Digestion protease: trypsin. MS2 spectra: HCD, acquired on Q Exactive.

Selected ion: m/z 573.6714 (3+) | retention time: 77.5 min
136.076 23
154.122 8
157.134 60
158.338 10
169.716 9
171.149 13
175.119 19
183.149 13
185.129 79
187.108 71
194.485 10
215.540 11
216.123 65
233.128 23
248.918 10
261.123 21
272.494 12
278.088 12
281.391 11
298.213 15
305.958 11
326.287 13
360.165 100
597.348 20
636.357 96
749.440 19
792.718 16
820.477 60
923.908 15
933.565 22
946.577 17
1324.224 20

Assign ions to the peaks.
y1 at 175.12, y5 at 636.36, y6 at 749.44, y7 at 820.48, y8 at 933.57, y10^2 at 597.35, b2 at 185.13, b3 at 298.21, a2 at 157.13, PY-28 internal at 233.13, PY internal at 261.12, immonium Y at 136.08

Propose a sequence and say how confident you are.
IALIDPYLALPHQVR (confident)